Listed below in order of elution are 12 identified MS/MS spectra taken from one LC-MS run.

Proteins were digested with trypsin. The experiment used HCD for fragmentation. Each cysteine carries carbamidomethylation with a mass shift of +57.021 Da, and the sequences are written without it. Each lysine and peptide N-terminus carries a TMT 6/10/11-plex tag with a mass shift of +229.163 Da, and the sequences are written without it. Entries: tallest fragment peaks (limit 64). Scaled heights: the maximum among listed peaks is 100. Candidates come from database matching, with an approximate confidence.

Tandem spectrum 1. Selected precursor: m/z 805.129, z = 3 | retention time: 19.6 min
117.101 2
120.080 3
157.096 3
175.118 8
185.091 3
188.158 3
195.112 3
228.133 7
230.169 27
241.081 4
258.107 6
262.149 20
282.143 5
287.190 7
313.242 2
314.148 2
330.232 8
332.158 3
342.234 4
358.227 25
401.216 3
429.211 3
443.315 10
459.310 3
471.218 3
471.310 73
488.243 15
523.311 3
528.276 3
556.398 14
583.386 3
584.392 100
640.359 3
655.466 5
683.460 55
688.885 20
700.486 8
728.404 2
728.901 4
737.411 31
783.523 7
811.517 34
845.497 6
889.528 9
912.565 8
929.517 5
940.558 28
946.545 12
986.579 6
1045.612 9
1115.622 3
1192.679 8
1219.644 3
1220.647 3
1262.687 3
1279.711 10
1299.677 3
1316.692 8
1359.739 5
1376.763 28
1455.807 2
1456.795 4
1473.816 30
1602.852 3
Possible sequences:
1. GALIVQEPPSFVTKPESR 0.99
Share of listed intensity explained: 93%
Cleavages seen: 16 of 17
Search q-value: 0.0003
Annotation: [(120.080, "imm. F"), (157.096, "internal PS-CO"), (175.118, "y1"), (185.091, "internal PS"), (195.112, "internal PP"), (228.133, "internal VQ"), (230.169, "cleaved tag"), (258.107, "internal QE"), (262.149, "y2"), (282.143, "internal PPS"), (287.190, "b1"), (314.148, "internal PSF-H2O"), (330.232, "a2"), (332.158, "internal PSF"), (358.227, "b2"), (429.211, "internal PPSF"), (443.315, "a3"), (459.310, "internal TK"), (471.218, "y4-NH3"), (471.310, "b3"), (488.243, "y4"), (523.311, "y7²⁺"), (528.276, "internal PPSFV"), (556.398, "a4"), (584.392, "b4"), (640.359, "y9²⁺"), (655.466, "a5"), (683.460, "b5"), (688.885, "y10²⁺"), (728.404, "y11-H2O²⁺"), (728.901, "y11-NH3²⁺"), (737.411, "y11²⁺"), (783.523, "a6"), (811.517, "b6"), (845.497, "y5"), (889.528, "internal PSFVTK"), (912.565, "a7"), (929.517, "y6-NH3"), (940.558, "b7"), (946.545, "y6"), (1045.612, "y7"), (1192.679, "y8"), (1262.687, "y9-NH3"), (1279.711, "y9"), (1359.739, "y10-NH3"), (1376.763, "y10"), (1455.807, "y11-H2O"), (1456.795, "y11-NH3"), (1473.816, "y11"), (1602.852, "y12")]

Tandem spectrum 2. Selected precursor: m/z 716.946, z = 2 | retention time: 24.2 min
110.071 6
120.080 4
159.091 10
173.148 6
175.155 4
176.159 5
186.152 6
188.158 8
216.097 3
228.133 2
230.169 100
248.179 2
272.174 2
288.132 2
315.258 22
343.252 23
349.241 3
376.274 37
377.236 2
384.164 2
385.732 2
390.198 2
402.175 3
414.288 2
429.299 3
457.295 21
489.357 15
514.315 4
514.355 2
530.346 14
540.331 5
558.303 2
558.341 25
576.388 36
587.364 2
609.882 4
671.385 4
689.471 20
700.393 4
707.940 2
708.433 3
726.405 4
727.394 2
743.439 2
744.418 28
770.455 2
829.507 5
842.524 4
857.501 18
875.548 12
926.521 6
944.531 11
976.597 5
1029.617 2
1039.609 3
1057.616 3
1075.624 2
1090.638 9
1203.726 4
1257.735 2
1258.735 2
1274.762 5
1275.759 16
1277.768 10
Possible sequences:
1. LNTWISLK 0.99
Share of listed intensity explained: 78%
Cleavages seen: 7 of 7
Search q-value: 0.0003
Annotation: [(159.091, "imm. W"), (216.097, "internal NT"), (230.169, "cleaved tag"), (288.132, "internal TW"), (315.258, "a1"), (343.252, "b1"), (376.274, "y1"), (384.164, "internal NTW-H2O"), (402.175, "internal NTW"), (429.299, "a2"), (457.295, "b2"), (489.357, "y2"), (530.346, "a3"), (540.331, "b3-H2O"), (558.341, "b3"), (576.388, "y3"), (689.471, "y4"), (707.940, "prec-H2O²⁺"), (708.433, "prec-NH3²⁺"), (726.405, "b4-H2O"), (727.394, "b4-NH3"), (744.418, "b4"), (829.507, "a5"), (857.501, "b5"), (875.548, "y5"), (926.521, "b6-H2O"), (944.531, "b6"), (976.597, "y6"), (1029.617, "a7"), (1039.609, "b7-H2O"), (1057.616, "b7"), (1090.638, "y7")]

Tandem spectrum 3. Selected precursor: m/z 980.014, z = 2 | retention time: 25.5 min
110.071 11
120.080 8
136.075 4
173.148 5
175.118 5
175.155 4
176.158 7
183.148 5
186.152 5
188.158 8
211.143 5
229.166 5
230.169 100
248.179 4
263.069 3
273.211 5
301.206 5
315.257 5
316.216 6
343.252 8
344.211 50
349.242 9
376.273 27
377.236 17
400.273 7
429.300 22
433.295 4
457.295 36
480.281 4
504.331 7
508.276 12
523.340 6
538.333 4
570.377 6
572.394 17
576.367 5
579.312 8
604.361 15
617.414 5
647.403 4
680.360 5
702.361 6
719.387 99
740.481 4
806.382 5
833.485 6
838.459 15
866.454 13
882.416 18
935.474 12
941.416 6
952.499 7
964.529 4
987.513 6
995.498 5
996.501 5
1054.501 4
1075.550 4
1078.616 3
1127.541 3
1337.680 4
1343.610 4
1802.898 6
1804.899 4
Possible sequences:
1. FMATSDLMSELQK 0.99
Share of listed intensity explained: 33%
Cleavages seen: 10 of 12
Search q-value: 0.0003
Annotation: [(120.080, "imm. F"), (230.169, "cleaved tag"), (349.242, "a1"), (376.273, "y1"), (377.236, "b1"), (480.281, "a2"), (504.331, "y2"), (508.276, "b2"), (579.312, "b3"), (617.414, "y3"), (680.360, "b4"), (833.485, "y5"), (882.416, "b6"), (964.529, "y6"), (995.498, "b7"), (996.501, "b7 13C")]

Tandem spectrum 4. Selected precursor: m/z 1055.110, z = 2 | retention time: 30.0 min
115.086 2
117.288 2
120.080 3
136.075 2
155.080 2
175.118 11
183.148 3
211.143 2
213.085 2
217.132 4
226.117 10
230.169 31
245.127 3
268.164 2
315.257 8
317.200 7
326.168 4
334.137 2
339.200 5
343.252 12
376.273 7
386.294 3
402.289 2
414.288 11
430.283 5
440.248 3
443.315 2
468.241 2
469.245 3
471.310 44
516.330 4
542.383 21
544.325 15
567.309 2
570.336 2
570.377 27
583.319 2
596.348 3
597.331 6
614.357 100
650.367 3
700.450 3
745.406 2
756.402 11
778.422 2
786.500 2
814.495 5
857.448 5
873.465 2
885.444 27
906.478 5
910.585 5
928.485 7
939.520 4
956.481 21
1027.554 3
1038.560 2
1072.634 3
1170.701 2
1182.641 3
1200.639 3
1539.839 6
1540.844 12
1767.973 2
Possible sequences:
1. LAGVPFLGSVPLDPQLTR 0.99
Share of listed intensity explained: 65%
Cleavages seen: 9 of 17
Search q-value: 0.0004
Annotation: [(120.080, "imm. F"), (175.118, "y1"), (183.148, "internal PL-CO"), (211.143, "internal PL"), (213.085, "internal DP"), (217.132, "internal PF-CO"), (226.117, "internal PQ"), (230.169, "cleaved tag"), (245.127, "internal PF"), (315.257, "a1"), (326.168, "internal PLD"), (339.200, "internal PQL"), (343.252, "b1"), (386.294, "a2"), (414.288, "b2"), (440.248, "internal PQLT"), (443.315, "a3"), (471.310, "b3"), (542.383, "a4"), (570.377, "b4"), (596.348, "y5-H2O"), (597.331, "y5-NH3"), (614.357, "y5"), (786.500, "a6"), (814.495, "b6"), (939.520, "y8"), (1170.701, "b10"), (1182.641, "y11"), (1539.839, "y14")]

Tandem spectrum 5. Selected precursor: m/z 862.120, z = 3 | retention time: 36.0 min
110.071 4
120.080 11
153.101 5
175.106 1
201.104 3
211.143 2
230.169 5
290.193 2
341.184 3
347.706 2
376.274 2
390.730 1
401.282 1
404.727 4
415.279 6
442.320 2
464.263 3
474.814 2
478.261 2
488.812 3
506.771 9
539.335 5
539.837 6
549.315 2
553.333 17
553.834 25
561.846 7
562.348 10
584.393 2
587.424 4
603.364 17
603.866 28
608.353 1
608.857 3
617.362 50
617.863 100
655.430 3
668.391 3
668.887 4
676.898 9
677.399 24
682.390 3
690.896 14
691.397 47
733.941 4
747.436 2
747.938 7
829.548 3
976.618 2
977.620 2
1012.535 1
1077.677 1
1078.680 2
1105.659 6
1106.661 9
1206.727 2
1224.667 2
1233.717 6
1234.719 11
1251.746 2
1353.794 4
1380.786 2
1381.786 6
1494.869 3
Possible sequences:
1. VIHDNFGIVEGLM[+15.9949]TTVHAITAT 0.90
Share of listed intensity explained: 8%
Cleavages seen: 6 of 21
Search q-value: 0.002
Annotation: [(110.071, "imm. H"), (120.080, "imm. F"), (230.169, "cleaved tag"), (290.193, "b3²⁺"), (347.706, "b4²⁺"), (404.727, "b5²⁺"), (442.320, "b2"), (478.261, "b6²⁺"), (506.771, "b7²⁺"), (1012.535, "b7")]

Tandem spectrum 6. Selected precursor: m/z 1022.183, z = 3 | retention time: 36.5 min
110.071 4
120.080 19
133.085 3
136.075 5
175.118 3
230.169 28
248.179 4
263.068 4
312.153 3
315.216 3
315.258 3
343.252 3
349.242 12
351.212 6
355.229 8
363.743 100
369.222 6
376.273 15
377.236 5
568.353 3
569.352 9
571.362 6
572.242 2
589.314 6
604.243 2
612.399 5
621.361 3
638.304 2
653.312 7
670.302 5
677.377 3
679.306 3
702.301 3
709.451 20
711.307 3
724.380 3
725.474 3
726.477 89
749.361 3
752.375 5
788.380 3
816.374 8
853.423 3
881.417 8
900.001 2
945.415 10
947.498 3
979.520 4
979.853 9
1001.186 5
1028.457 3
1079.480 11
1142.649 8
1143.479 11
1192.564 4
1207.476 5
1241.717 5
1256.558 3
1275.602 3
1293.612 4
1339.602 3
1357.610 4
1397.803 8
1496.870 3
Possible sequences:
1. FM[+15.9949]EYEM[+15.9949]DLTFVGVVGMLDPPRK 0.99
Share of listed intensity explained: 76%
Cleavages seen: 12 of 21
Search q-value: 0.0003
Annotation: [(120.080, "imm. F"), (136.075, "imm. Y"), (230.169, "cleaved tag"), (263.068, "internal M[+15.9949]D"), (315.216, "y3²⁺"), (349.242, "a1"), (351.212, "internal PPR"), (355.229, "y4-NH3²⁺"), (363.743, "y4²⁺"), (376.273, "y1"), (377.236, "b1"), (589.314, "b3-CH4SO"), (612.399, "y3-NH3"), (621.361, "y9²⁺"), (653.312, "b3"), (709.451, "y4-NH3"), (726.477, "y4"), (752.375, "b4-CH4SO"), (788.380, "a4"), (816.374, "b4"), (881.417, "b5-CH4SO"), (945.415, "b5"), (1028.457, "b6-CH4SO"), (1142.649, "y8"), (1143.479, "b7-CH4SO"), (1207.476, "b7"), (1241.717, "y9"), (1256.558, "b8-CH4SO"), (1357.610, "b9-CH4SO"), (1397.803, "y11"), (1496.870, "y12")]

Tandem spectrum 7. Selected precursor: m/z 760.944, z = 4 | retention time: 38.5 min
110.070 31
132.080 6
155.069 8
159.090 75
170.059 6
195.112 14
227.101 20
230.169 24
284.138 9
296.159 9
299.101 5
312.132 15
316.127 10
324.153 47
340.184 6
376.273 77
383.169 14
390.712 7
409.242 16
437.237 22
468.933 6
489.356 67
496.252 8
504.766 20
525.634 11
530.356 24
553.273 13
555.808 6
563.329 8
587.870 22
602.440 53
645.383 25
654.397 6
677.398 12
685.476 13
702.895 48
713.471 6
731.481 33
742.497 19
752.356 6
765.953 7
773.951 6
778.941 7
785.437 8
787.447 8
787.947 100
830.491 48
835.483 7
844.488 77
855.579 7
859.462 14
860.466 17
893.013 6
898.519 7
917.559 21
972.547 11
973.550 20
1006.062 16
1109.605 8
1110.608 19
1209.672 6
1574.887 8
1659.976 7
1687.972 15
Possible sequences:
1. KKDDDDLGIPPEIWELLK 0.99
Share of listed intensity explained: 69%
Cleavages seen: 13 of 17
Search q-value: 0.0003
Annotation: [(159.090, "imm. W"), (195.112, "internal PP"), (227.101, "internal PE"), (230.169, "cleaved tag"), (316.127, "internal WE"), (324.153, "internal PPE"), (340.184, "internal PEI"), (376.273, "y1"), (437.237, "internal IPPE"), (468.933, "b6³⁺"), (489.356, "y2"), (525.634, "b8³⁺"), (530.356, "b3²⁺"), (563.329, "b9³⁺"), (587.870, "b4²⁺"), (602.440, "y3"), (645.383, "b5²⁺"), (677.398, "y9²⁺"), (702.895, "b6²⁺"), (713.471, "y4-H2O"), (731.481, "y4"), (752.356, "internal PPEIWE"), (778.941, "b8-H2O²⁺"), (787.947, "b8²⁺"), (835.483, "b9-H2O²⁺"), (844.488, "b9²⁺"), (893.013, "b10²⁺"), (917.559, "y5"), (1006.062, "b12²⁺"), (1574.887, "b8"), (1659.976, "a9"), (1687.972, "b9")]

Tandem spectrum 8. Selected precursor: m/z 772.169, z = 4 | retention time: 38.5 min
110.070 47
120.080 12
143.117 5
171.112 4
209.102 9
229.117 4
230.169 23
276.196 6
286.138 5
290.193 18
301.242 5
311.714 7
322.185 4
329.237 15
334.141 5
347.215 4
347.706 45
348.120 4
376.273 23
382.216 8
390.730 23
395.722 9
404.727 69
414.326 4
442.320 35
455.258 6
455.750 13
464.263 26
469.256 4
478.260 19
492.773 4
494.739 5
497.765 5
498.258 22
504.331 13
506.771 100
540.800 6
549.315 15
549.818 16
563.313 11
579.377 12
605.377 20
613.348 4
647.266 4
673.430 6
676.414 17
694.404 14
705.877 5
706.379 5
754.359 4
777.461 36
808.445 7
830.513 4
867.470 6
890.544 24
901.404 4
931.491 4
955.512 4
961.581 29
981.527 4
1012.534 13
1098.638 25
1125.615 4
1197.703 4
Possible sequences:
1. VIHDNFGIMEGLMTTVHAITATQK 0.99
Share of listed intensity explained: 80%
Cleavages seen: 17 of 23
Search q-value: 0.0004
Annotation: [(110.070, "imm. H"), (120.080, "imm. F"), (143.117, "internal GI-CO"), (171.112, "internal GI"), (209.102, "internal HA"), (230.169, "cleaved tag"), (290.193, "b3²⁺"), (301.242, "a1"), (322.185, "internal HAI"), (329.237, "b1"), (334.141, "internal MTT"), (347.706, "b4²⁺"), (376.273, "y1"), (395.722, "b5-H2O²⁺"), (404.727, "b5²⁺"), (414.326, "a2"), (442.320, "b2"), (469.256, "b6-H2O²⁺"), (478.260, "b6²⁺"), (497.765, "b7-H2O²⁺"), (498.258, "b7-NH3²⁺"), (504.331, "y2"), (506.771, "b7²⁺"), (549.818, "y8²⁺"), (563.313, "b8²⁺"), (579.377, "b3"), (605.377, "y3"), (676.414, "y4"), (694.404, "b4"), (777.461, "y5"), (808.445, "b5"), (890.544, "y6"), (955.512, "b6"), (961.581, "y7"), (1012.534, "b7"), (1098.638, "y8"), (1125.615, "b8"), (1197.703, "y9")]

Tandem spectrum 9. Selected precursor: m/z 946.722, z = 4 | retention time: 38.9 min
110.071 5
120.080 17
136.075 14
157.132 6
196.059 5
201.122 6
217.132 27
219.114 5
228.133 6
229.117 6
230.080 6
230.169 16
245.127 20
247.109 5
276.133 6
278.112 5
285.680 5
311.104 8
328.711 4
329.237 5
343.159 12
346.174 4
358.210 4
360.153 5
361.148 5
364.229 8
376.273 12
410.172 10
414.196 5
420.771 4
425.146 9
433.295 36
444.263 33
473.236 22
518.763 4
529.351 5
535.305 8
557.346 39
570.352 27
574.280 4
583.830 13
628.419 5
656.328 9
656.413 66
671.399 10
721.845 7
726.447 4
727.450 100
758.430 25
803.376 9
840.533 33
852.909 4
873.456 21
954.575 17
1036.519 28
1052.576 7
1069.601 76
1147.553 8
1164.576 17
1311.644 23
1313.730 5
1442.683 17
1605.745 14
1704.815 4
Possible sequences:
1. VDIVAINDPFIDLNYM[+15.9949]VYMFQYDSTHGK selected as M+1 0.90
Share of listed intensity explained: 94%
Cleavages seen: 21 of 27
Annotation: [(110.071, "imm. H"), (120.080, "imm. F"), (136.075, "imm. Y"), (201.122, "internal DI-CO"), (217.132, "internal PF-CO"), (219.114, "internal M[+15.9949]V-CO"), (228.133, "internal IN"), (229.117, "internal DI"), (230.169, "cleaved tag"), (245.127, "internal PF"), (247.109, "internal M[+15.9949]V"), (276.133, "internal FQ"), (278.112, "internal NY"), (285.680, "y3²⁺"), (311.104, "internal YM[+15.9949]"), (329.237, "b1"), (343.159, "internal IND"), (346.174, "y7³⁺"), (358.210, "internal PFI"), (360.153, "internal DPF"), (376.273, "y1"), (410.172, "internal YM[+15.9949]V"), (414.196, "internal AIND"), (425.146, "internal NYM[+15.9949]"), (433.295, "y2"), (444.263, "b2"), (473.236, "internal DPFI"), (518.763, "y7²⁺"), (529.351, "a3"), (557.346, "b3"), (570.352, "y3"), (574.280, "y8-NH3²⁺"), (628.419, "a4"), (656.328, "y9²⁺"), (656.413, "b4"), (671.399, "y4"), (721.845, "y10²⁺"), (727.450, "b5"), (758.430, "y5"), (803.376, "y11²⁺"), (840.533, "b6"), (852.909, "y12²⁺"), (873.456, "y6"), (954.575, "b7"), (1036.519, "y7"), (1052.576, "b8-NH3"), (1069.601, "b8"), (1147.553, "y8-NH3"), (1164.576, "y8"), (1311.644, "y9"), (1313.730, "b10"), (1442.683, "y10"), (1605.745, "y11"), (1704.815, "y12")]

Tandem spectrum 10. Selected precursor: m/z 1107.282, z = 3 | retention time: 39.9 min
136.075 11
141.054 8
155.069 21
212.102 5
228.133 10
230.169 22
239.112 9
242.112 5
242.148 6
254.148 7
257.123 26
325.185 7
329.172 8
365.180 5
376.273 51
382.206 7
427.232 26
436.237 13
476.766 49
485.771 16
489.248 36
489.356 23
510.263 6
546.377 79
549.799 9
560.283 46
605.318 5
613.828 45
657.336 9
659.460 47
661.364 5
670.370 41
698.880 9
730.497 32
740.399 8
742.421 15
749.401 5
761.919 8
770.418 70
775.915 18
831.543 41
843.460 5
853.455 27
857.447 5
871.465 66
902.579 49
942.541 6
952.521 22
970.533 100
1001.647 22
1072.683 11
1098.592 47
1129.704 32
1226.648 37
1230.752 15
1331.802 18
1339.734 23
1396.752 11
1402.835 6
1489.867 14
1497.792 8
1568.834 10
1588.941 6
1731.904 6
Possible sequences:
1. SGDAPITVQQLGTAYVSATTGAVATALGLK 0.99
Share of listed intensity explained: 75%
Cleavages seen: 27 of 29
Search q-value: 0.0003
Annotation: [(136.075, "imm. Y"), (228.133, "internal VQ"), (230.169, "cleaved tag"), (242.148, "internal QL"), (257.123, "internal QQ"), (376.273, "y1"), (489.248, "b3"), (489.356, "y2"), (546.377, "y3"), (560.283, "b4"), (657.336, "b5"), (659.460, "y4"), (730.497, "y5"), (742.421, "a6"), (770.418, "b6"), (831.543, "y6"), (853.455, "b7-H2O"), (871.465, "b7"), (902.579, "y7"), (942.541, "a8"), (952.521, "b8-H2O"), (970.533, "b8"), (1001.647, "y8"), (1072.683, "y9"), (1098.592, "b9"), (1129.704, "y10"), (1226.648, "b10"), (1230.752, "y11"), (1331.802, "y12"), (1339.734, "b11"), (1396.752, "b12"), (1402.835, "y13"), (1489.867, "y14"), (1497.792, "b13"), (1568.834, "b14"), (1588.941, "y15"), (1731.904, "b15")]

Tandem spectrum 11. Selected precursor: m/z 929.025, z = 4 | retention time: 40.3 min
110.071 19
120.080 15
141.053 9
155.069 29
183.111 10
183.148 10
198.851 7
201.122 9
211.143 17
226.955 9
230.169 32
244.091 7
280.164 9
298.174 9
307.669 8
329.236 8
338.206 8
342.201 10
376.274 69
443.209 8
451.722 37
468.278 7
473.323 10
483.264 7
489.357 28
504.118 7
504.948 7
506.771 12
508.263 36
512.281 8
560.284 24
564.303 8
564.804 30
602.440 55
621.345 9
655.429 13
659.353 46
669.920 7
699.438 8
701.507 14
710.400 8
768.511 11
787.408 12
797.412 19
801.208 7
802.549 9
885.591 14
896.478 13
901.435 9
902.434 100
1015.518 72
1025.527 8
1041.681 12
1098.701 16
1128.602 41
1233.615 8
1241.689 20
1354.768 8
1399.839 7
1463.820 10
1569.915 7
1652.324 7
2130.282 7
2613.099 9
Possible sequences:
1. SENVQDLLLLDVTPLSLGIETAGGVM[+15.9949]TVLIK 0.90
Share of listed intensity explained: 60%
Cleavages seen: 14 of 30
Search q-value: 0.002
Annotation: [(183.111, "internal VT-H2O"), (183.148, "internal PL-CO"), (201.122, "internal VT"), (211.143, "internal PL"), (230.169, "cleaved tag"), (244.091, "internal EN"), (280.164, "internal VTP-H2O"), (298.174, "internal VTP"), (342.201, "internal DLL"), (376.274, "y1"), (468.278, "internal PLSLG"), (489.357, "y2"), (560.284, "b3"), (602.440, "y3"), (659.353, "b4"), (701.507, "y4"), (787.408, "b5"), (802.549, "y5"), (885.591, "y6-CH4SO"), (902.434, "b6"), (1015.518, "b7"), (1041.681, "y8-CH4SO"), (1098.701, "y9-CH4SO"), (1128.602, "b8"), (1241.689, "b9"), (1354.768, "b10"), (1463.820, "y12")]

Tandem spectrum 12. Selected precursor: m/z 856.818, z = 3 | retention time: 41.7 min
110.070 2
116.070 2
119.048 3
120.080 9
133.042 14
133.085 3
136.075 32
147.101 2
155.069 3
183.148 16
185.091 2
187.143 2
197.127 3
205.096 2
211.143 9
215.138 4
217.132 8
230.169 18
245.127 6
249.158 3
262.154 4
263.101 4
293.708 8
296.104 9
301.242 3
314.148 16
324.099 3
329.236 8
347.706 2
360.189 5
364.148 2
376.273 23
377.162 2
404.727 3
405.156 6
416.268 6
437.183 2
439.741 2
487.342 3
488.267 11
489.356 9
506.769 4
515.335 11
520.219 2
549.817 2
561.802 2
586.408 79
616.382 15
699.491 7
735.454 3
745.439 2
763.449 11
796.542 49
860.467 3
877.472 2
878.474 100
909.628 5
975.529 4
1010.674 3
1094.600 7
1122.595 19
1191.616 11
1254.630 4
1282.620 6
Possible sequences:
1. VSVTFDPFCYLTLPLPLK 0.99
Share of listed intensity explained: 85%
Cleavages seen: 16 of 17
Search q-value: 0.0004
Annotation: [(120.080, "imm. F"), (133.042, "imm. C(cam)"), (136.075, "imm. Y"), (183.148, "internal LP-CO"), (187.143, "internal LT-CO"), (197.127, "internal LT-H2O"), (211.143, "internal LP"), (215.138, "internal LT"), (217.132, "internal PF-CO"), (230.169, "cleaved tag"), (245.127, "internal PF"), (263.101, "internal FD"), (293.708, "y3²⁺"), (296.104, "internal CY-CO"), (301.242, "a1"), (324.099, "internal CY"), (329.236, "b1"), (364.148, "internal TFD"), (376.273, "y1"), (405.156, "internal PFC"), (416.268, "b2"), (437.183, "internal CYL"), (487.342, "a3"), (489.356, "y2"), (515.335, "b3"), (586.408, "y3"), (616.382, "b4"), (699.491, "y4"), (735.454, "a5"), (745.439, "b5-H2O"), (763.449, "b5"), (796.542, "y5"), (860.467, "b6-H2O"), (878.474, "b6"), (909.628, "y6"), (975.529, "b7"), (1010.674, "y7"), (1094.600, "a8"), (1122.595, "b8"), (1254.630, "a9"), (1282.620, "b9")]